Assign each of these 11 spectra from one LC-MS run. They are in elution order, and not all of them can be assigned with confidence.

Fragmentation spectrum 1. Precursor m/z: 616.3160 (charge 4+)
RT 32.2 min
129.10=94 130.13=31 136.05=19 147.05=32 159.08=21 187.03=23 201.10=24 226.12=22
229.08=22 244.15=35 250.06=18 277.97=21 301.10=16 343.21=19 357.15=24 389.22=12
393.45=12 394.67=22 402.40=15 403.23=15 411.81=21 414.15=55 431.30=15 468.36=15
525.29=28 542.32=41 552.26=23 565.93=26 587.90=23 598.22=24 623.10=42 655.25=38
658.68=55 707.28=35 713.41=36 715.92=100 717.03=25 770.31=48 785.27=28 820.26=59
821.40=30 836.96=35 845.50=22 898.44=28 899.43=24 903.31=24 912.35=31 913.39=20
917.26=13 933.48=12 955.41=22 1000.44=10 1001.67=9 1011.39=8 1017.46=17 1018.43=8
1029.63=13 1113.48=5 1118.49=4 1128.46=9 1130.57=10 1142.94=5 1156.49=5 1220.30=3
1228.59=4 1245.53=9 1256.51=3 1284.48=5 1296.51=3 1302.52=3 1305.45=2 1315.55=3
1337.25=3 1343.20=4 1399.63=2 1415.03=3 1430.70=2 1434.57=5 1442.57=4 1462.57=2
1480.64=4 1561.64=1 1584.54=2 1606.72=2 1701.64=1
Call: KATLQIDQMNADLNAERSNAQK selected as M+3 (high, 98%)
Bond coverage: 13 of 21
Residues whose order the peaks leave open: K1-T3, A15-Q21
Fragment annotation:
147.05: y1
301.10: b3
414.15: b4
525.29: b5-NH3
542.32: b5
565.93: y10 2+
623.10: y11 2+
655.25: b6
658.68: y12 2+
715.92: y13 2+
770.31: b7
845.50: y15 2+
898.44: b8
903.31: y8
1000.44: b18 2+ or y9-NH3
1011.39: b9-H2O
1017.46: y9
1018.43: y9 M+1
1113.48: y10-NH3
1130.57: y10 or y20 2+
1245.53: y11
1430.70: y13
1442.57: b13
1561.64: y14

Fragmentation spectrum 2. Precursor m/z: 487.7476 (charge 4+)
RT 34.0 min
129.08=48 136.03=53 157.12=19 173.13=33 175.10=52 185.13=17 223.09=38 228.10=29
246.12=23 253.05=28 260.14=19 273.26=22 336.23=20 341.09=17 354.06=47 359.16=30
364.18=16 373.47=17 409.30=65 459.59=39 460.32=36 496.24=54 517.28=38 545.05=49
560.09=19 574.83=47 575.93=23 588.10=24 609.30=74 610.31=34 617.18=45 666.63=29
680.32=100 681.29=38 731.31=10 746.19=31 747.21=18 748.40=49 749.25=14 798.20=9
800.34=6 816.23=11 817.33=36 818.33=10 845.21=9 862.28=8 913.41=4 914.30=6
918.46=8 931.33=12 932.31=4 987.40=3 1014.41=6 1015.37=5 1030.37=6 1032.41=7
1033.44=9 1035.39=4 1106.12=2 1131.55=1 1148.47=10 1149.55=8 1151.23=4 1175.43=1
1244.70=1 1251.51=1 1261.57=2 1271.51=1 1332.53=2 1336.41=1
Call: VTDHYALDDTHALHLAR (high, 99%)
Bond coverage: 15 of 16
Termini: one end was not made by the enzyme
Residues whose order the peaks leave open: T2-D3
Fragment annotation:
136.03: imm(Y)
157.12: y1-H2O
173.13: a2
175.10: y1
228.10: y2-H2O
246.12: y2
341.09: y3-H2O or y6 2+
359.16: y3
409.30: y7 2+
459.59: y8 2+
496.24: y4
517.28: y9 2+
545.05: y14 3+
574.83: y10 2+
609.30: y5
610.31: y5 M+1
617.18: y16 3+
666.63: y12 2+
680.32: y6
681.29: y6 M+1
748.40: y13 2+
800.34: b7
817.33: y7
818.33: y7 M+1
918.46: y8
1030.37: b9
1033.44: y9
1148.47: y10
1149.55: y10 M+1
1261.57: y11

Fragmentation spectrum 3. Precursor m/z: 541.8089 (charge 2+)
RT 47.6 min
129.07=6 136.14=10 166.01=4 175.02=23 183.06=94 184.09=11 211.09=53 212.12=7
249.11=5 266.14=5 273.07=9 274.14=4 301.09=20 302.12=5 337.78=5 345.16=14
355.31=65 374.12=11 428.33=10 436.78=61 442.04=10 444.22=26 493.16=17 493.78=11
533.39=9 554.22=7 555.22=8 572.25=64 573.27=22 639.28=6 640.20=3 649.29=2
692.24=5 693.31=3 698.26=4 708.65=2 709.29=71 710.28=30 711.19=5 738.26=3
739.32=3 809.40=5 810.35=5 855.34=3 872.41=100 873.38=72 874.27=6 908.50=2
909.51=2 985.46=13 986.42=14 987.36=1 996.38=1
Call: PIYHQVAVR (high, 99%)
Bond coverage: 8 of 8
Termini: one end was not made by the enzyme
Residues whose order the peaks leave open: none
Fragment annotation:
136.14: imm(Y)
175.02: y1
183.06: a2
211.09: b2
274.14: y2
345.16: y3
355.31: y6 2+
374.12: b3
436.78: y7 2+
444.22: y4
493.78: y8 2+
554.22: y5-H2O
555.22: y5-NH3
572.25: y5
573.27: y5 M+1
639.28: b5
640.20: b5 M+1
692.24: y6-NH3
693.31: y6-NH3 M+1
709.29: y6
710.28: y6 M+1
738.26: b6
809.40: b7
855.34: y7-NH3
872.41: y7
873.38: y7 M+1
908.50: b8
985.46: y8

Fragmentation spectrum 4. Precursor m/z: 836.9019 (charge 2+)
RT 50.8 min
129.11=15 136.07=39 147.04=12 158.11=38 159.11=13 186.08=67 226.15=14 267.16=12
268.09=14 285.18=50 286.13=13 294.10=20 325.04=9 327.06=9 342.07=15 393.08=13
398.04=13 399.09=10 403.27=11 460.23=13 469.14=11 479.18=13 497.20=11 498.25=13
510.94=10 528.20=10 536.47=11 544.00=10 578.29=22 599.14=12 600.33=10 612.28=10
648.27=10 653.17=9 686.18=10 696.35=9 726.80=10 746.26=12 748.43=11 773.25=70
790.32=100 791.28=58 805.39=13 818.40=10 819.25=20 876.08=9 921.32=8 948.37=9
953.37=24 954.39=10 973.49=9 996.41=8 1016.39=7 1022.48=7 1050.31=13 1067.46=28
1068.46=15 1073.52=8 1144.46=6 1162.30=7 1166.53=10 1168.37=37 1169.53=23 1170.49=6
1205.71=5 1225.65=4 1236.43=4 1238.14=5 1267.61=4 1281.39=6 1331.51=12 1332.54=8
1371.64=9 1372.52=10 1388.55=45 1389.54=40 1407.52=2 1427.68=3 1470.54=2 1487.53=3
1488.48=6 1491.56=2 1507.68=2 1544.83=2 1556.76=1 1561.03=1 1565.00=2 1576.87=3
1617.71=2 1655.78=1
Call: NAVGYTNYPDNAVFK (high, 99%)
Bond coverage: 11 of 14
Termini: one end was not made by the enzyme
Residues whose order the peaks leave open: N1-A2, P9-D10, N11-A12
Fragment annotation:
129.11: y1-H2O
136.07: imm(Y)
147.04: y1
158.11: a2
186.08: b2
267.16: b3-H2O
268.09: b3-NH3
285.18: b3
294.10: y2
325.04: b4-NH3
342.07: b4
393.08: y3
578.29: y5
790.32: y7
791.28: y7 M+1
953.37: y8
954.39: y8 M+1
1067.46: y9
1068.46: y9 M+1
1168.37: y10
1169.53: y10 M+1
1331.51: y11
1332.54: y11 M+1
1371.64: y12-NH3
1388.55: y12
1389.54: y12 M+1
1470.54: y13-NH3
1487.53: y13

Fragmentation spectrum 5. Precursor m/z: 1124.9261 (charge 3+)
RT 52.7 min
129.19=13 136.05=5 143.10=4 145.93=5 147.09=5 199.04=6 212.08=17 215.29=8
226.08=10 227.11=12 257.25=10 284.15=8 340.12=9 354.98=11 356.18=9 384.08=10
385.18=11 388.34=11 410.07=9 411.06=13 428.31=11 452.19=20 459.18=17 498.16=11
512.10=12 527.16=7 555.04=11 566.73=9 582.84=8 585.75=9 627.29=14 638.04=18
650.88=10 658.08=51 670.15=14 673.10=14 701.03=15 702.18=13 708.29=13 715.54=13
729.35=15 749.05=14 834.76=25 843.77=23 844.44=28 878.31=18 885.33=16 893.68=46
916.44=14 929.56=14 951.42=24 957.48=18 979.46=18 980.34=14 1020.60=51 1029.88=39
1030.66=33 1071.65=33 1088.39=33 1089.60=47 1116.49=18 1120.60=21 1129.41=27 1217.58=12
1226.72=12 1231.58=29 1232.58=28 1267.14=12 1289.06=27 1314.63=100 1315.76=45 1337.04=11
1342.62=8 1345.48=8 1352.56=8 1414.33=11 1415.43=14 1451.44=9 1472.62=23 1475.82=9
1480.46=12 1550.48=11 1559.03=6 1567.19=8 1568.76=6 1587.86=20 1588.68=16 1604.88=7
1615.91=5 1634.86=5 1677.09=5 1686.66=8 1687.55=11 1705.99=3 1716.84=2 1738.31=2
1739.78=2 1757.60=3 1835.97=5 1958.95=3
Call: KKPTPIQLNPNPEGTAVN(+0.98)GTPTAETNLEALQK (fairly high, 90%)
Bond coverage: 17 of 31
Residues whose order the peaks leave open: P3-N9, P10-N11, P12-E13, G14-T15, A23-E24, T25-N26, L27-E28, L30-Q31
Fragment annotation:
129.19: b2 2+ or y1-H2O
147.09: y1
257.25: b2 or y2-H2O
388.34: y3
459.18: y4
658.08: y12 2+
708.29: y13 2+
729.35: b13 2+
843.77: y16 2+ or b16 2+
893.68: b17 2+
916.44: y8
951.42: b18 2+
979.46: b19 2+
1020.60: b9
1029.88: b20 2+
1071.65: y21 2+
1089.60: a10
1116.49: y10
1129.41: b22 2+
1217.58: y11
1231.58: b11
1232.58: b11 M+1
1314.63: y12
1315.76: y12 M+1
1337.04: b26 2+
1472.62: y14
1559.03: y30 2+
1587.86: y15 or a15
1604.88: b31-H2O 2+
1615.91: b15
1686.66: y16
1687.55: y16 M+1
1739.78: y17-H2O
1757.60: y17

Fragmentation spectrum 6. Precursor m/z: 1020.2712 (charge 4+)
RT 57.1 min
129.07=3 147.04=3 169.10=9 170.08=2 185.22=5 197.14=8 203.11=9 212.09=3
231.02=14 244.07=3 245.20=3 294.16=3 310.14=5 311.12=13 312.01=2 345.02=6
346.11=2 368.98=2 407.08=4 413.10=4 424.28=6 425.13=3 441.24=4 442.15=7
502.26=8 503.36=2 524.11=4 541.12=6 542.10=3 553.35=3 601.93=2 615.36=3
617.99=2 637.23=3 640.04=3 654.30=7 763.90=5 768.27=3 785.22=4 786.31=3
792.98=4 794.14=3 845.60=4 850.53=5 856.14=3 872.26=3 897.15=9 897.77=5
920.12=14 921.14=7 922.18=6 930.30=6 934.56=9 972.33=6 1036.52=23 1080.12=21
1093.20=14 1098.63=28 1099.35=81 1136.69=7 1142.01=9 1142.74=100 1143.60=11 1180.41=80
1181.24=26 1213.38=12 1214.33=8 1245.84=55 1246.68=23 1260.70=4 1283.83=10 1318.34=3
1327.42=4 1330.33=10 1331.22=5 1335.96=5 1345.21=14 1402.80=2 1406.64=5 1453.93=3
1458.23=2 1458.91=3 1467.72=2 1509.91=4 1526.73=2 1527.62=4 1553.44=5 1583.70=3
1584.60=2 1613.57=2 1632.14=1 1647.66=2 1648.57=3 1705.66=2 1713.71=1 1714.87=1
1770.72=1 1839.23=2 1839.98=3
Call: TENPVLMGMSSQNGQLRGPLKPSAGPGGGGTQTQQINQLK selected as M+1 (medium, 80%)
Fragment annotation:
129.07: y1-H2O
147.04: y1
203.11: a2
231.02: b2
345.02: b3
442.15: b4
502.26: y4
503.36: y4 M+1
541.12: b5
615.36: y5
637.23: b6-NH3
654.30: b6
763.90: y15 2+
768.27: b7-NH3
785.22: b7
897.15: y27 3+
920.12: y19 2+
1080.12: y22-H2O 2+
1098.63: y33 3+
1142.01: y34 3+
1345.21: y27 2+
1526.73: y15
1583.70: y16
1584.60: y16 M+1

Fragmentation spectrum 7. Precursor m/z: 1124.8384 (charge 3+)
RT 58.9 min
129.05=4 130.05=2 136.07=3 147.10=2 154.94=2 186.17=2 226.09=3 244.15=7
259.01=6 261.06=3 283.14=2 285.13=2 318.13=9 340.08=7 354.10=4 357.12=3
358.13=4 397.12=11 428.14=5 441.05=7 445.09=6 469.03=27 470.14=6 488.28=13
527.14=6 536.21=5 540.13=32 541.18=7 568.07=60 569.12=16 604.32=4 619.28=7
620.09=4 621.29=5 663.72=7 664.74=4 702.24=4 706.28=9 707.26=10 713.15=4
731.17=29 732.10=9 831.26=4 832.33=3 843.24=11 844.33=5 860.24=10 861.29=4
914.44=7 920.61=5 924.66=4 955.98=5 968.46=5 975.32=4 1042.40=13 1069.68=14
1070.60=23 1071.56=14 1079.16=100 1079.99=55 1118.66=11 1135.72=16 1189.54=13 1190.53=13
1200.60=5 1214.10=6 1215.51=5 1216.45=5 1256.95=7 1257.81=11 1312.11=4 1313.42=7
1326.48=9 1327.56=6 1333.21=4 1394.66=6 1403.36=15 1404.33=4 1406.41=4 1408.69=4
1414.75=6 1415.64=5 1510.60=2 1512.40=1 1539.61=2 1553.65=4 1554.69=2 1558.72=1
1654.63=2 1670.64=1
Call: SGNADVYENEIPGGQYTNLHFQAHSMGLGNK plus an aluminium ion in place of three protons (+23.958 Da), site not determined (fairly high, 90%)
Fragment annotation:
129.05: y1-H2O
136.07: imm(Y)
147.10: y1
244.15: y2-NH3
259.01: b3
261.06: y2
318.13: y3
428.14: b5-NH3
445.09: b5
488.28: y5
527.14: b6-NH3
619.28: y6
620.09: y6 M+1
663.72: y12 2+
706.28: y7
707.26: b7
843.24: b8-NH3 or y8
860.24: b8
861.29: b8 M+1
914.44: y9
1042.40: y10
1079.16: y20 2+
1135.72: y21 2+
1189.54: y11
1216.45: b11
1313.42: b12
1326.48: y12
1327.56: y12 M+1
1553.65: y14
1554.69: y14 M+1

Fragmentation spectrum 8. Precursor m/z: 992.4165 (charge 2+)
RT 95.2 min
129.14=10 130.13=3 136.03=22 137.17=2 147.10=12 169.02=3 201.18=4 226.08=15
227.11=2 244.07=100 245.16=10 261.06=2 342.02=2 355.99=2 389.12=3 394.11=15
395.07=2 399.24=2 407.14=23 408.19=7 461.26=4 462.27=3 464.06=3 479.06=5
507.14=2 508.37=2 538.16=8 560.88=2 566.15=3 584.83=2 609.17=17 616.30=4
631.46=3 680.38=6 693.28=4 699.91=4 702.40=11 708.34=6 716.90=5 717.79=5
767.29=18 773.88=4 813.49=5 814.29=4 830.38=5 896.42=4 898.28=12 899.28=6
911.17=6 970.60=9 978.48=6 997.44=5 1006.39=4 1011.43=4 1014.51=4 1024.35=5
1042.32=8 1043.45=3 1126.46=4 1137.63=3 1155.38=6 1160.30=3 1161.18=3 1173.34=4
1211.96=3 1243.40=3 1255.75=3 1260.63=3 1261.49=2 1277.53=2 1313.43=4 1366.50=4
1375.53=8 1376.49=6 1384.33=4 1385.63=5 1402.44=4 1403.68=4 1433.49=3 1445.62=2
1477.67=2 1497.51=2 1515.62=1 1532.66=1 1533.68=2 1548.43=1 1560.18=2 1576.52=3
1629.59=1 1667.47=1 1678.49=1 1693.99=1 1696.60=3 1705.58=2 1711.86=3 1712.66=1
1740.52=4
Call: YDDITPEDIMSAAMYPK, carrying an aluminium ion in place of three protons (+23.958 Da) at an undetermined site (fairly high, 90%)
Fragment annotation:
129.14: y1-H2O
147.10: y1
226.08: y2-H2O
244.07: y2
261.06: b2-H2O
389.12: y3-H2O
394.11: b3
395.07: b3 M+1
407.14: y3
408.19: y3 M+1
479.06: a4
507.14: b4
538.16: y4
609.17: y5
680.38: y6
767.29: y7
830.38: a7
898.28: y8
899.28: y8 M+1
1011.43: y9
1126.46: y10
1375.53: b12
1740.52: b15

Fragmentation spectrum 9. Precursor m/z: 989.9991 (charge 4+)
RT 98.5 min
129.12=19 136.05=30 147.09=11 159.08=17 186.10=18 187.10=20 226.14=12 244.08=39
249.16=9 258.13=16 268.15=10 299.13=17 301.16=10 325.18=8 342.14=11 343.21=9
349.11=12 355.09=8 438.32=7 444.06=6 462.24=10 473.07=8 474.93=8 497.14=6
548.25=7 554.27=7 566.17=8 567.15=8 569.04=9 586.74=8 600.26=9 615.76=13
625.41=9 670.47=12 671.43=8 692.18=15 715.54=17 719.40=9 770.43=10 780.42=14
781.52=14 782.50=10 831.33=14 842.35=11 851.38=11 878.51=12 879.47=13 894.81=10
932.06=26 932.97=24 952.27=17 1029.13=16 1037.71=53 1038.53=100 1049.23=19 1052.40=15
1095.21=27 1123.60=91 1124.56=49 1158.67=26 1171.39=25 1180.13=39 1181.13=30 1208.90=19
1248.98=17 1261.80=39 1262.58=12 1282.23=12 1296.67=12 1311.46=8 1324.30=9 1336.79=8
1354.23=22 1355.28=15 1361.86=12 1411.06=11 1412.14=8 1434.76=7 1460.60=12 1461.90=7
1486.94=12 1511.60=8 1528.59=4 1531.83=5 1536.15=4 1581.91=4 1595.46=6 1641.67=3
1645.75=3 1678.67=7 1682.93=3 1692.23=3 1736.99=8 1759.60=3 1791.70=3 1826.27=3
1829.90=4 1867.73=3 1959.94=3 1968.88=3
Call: SVAPLNLDNLVIGQYIGNPDGQGEAQEGYLDDRTVPK selected as M+1 (fairly high, 90%) or SVAPLN(+0.98)LDNLVIGQYIGNPDGQGEAQEGYLDDRTVPK (very low, 5%)
Bond coverage: 15 of 36
Residues whose order the peaks leave open: S1-V2, L5-L10, G13-Q14, N18-D20, G21-D31, R33-V35
Fragment annotation for the first candidate:
129.12: y1-H2O
136.05: imm(Y)
147.09: y1
159.08: a2
187.10: b2
226.14: y2-H2O
244.08: y2
258.13: b3
325.18: y3-H2O
355.09: b4
569.04: b11 2+
600.26: y5
715.54: y6
932.06: y17 2+
1029.13: y19-H2O 2+
1037.71: b10
1095.21: y20 2+
1123.60: y21 2+
1180.13: y22 2+
1261.80: y23 2+
1354.23: y25 2+
1411.06: y26 2+
1434.76: b14
1460.60: y27 2+
1682.93: a16
1959.94: y18-H2O

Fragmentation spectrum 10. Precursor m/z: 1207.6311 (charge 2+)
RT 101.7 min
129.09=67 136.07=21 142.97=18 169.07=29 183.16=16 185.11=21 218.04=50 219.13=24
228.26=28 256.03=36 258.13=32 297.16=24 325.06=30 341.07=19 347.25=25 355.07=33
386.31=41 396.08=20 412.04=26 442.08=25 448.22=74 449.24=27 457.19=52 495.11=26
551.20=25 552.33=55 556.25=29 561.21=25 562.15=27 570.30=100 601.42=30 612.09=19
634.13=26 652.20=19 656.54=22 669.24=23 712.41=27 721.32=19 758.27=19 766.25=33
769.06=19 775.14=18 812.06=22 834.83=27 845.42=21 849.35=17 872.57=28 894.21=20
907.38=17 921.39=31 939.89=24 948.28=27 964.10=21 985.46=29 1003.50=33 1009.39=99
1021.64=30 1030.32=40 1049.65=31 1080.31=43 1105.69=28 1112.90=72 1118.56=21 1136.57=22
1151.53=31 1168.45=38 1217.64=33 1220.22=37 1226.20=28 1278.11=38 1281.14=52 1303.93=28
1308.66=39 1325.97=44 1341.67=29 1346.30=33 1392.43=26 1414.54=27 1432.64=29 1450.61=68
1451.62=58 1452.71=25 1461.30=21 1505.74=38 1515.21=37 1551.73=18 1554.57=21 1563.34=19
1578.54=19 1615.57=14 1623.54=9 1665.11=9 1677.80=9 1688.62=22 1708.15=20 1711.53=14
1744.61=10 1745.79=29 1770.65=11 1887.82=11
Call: AIAVSAGVPVVPGTDAPISC(+47.98)LTEAK (fairly high, 90%)
Bond coverage: 16 of 24
Residues whose order the peaks leave open: A1-I2, A6-G7, P12-G13, T14-D15, P17-S19, A24-K25
Fragment annotation:
129.09: y1-H2O
185.11: b2
218.04: y2
228.26: a3
256.03: b3
347.25: y3
355.07: b4
442.08: b5
448.22: y4
449.24: y4 M+1
495.11: b6-H2O
552.33: b7-H2O
561.21: y5
570.30: b7
669.24: b8
712.41: y6
766.25: b9
1009.39: y9
1030.32: y21 2+
1080.31: y10
1118.56: b13
1432.64: y14-H2O
1450.61: y14
1451.62: y14 M+1
1745.79: y17

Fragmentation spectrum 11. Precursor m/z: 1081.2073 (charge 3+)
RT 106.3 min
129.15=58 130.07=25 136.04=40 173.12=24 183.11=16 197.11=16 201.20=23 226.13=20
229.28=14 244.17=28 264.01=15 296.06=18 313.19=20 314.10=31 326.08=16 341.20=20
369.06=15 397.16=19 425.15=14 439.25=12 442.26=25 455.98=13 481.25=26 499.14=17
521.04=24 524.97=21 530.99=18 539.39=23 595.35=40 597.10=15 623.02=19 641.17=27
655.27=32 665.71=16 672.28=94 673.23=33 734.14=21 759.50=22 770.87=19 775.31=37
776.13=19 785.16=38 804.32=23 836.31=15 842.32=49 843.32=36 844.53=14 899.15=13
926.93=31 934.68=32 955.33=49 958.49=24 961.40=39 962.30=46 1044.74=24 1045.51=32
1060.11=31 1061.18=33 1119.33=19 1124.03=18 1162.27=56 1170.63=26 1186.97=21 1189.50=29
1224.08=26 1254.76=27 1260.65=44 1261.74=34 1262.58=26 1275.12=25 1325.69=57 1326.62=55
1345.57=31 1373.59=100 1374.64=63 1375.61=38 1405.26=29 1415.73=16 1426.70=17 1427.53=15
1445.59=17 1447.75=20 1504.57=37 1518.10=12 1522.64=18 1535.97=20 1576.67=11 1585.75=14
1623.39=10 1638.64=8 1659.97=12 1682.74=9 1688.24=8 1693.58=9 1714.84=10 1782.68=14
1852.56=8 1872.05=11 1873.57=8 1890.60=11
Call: RDEFVQWVEALPDTQTPSWLGLPNNAEK selected as M+1 (high, 99%)
Bond coverage: 14 of 27
Residues whose order the peaks leave open: R1-E3, F4-Q6, V8-E9, P12-D13, T14-Q15, P17-W19, P23-N25, A26-K28
Fragment annotation:
129.15: a1
201.20: b3 2+
244.17: a2
481.25: b7 2+
595.35: b9 2+
672.28: y6
673.23: y6 M+1
775.31: b6
776.13: b6 M+1
785.16: y7
842.32: y8
934.68: y17 2+
955.33: y9
958.49: b16 2+
961.40: b7
1189.50: b9
1260.65: b10
1261.74: b10 M+1
1325.69: y12
1326.62: y12 M+1
1373.59: b11
1374.64: b11 M+1
1426.70: y13
1427.53: y13 M+1
1447.75: b25 2+
1585.75: b13

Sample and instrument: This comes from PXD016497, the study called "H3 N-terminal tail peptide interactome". Biological source: Xenopus laevis. Digestion: trypsin. How were the spectra acquired? On Orbitrap Fusion, using HCD. The fragment scans are low resolution (about ±0.5 m/z).